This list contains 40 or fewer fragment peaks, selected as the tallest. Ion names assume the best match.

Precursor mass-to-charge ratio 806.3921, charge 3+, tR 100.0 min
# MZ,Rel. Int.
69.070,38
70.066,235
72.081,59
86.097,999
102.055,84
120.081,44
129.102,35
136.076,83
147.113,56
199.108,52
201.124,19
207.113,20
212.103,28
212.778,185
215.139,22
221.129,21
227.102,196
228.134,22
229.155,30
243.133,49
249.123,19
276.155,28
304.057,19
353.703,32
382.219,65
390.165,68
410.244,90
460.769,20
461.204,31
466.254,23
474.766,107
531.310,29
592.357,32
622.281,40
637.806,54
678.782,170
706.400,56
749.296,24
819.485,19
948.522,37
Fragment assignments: 147.113 (y1 +K), 276.155 (y2 +E), 749.296 (y6), 678.782 (y11++), 382.219 (b4), 592.357 (b6 +PL), 706.400 (b7 +N), 353.703 (b7++), 819.485 (b8 +L), 410.244 (b8++), 948.522 (b9 +E), 474.766 (b9++), 531.310 (b10++ +I), 129.102 (y1-H2O), 466.254 (b9-NH3++), 199.108 (int(PE-CO)), 215.139 (int(LE-CO)), 227.102 (int(PE)), 228.134 (int(LN)), 243.133 (int(LE)), 390.165 (int(PEY)), 461.204 (int(PEYA)), 70.066 (imm P), 86.097 (imm L/I), 102.055 (imm E), 120.081 (imm F), 136.076 (imm Y)
Peptide call: RGPAPLNLEIPEYAFNDDEEK (strong, 90%)
Precursor mass error: -0.1 ppm; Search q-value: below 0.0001; Organism: Cryptococcus neoformans; Neutral mass: 2416.154 Da; Order taken from the database: R1-A4, P5-L6, P11-F15, N16-E19

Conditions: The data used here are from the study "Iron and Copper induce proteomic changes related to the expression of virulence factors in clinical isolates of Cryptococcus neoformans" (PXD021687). This sample is of Cryptococcus neoformans VNI origin. Recorded for this sample: strain: clinical isolate 2807 (VNI); material: cytoplasmic protein extract of yeast cells; medium: minimal medium. Cleaved with trypsin. The peptides were measured on Q Exactive HF.